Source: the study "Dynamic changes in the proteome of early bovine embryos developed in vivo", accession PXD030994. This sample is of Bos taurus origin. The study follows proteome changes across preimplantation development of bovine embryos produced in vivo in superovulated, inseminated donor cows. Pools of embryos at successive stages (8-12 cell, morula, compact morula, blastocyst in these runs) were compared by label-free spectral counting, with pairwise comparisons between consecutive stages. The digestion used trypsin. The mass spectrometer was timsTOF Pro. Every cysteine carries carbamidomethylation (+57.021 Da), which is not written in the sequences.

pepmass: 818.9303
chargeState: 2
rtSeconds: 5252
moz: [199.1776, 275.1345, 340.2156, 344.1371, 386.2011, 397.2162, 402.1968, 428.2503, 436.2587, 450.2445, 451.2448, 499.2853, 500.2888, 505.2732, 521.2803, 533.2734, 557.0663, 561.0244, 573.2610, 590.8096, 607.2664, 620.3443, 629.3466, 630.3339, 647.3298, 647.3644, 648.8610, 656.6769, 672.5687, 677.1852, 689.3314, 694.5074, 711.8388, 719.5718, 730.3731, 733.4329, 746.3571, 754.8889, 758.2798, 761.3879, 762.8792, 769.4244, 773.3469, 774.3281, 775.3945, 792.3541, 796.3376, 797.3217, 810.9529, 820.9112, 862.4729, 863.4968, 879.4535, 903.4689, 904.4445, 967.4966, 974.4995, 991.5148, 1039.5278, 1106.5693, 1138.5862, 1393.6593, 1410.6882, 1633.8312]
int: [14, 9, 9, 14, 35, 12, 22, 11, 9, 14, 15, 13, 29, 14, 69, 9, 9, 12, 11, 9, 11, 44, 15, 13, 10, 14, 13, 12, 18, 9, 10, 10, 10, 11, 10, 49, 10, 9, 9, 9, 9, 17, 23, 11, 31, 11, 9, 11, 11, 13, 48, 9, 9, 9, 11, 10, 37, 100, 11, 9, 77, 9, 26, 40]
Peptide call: LLSNAFEELVAFQR
Confidence in the match: confident
Runners-up: -
Theoretical neutral mass: 1635.8621 Da
Precursor mass error: -9.8 ppm
Share of listed intensity explained: 50%
Protein: DNA replication licensing factor MCM3 (MCM3, A4FUD9)
Residues: 65-78
Interpreted peaks: 450.2445 (y3), 521.2803 (y4), 620.3443 (y5), 733.4329 (y6), 862.4729 (y7), 991.5148 (y8), 1138.5862 (y9), 1410.6882 (y12), 428.2503 (b4), 499.2853 (b5), 775.3945 (b7), 904.4445 (b8), 974.4995 (y8-17), 1393.6593 (y12-17), 199.1776 (a2), 386.2011 (internal LSNA)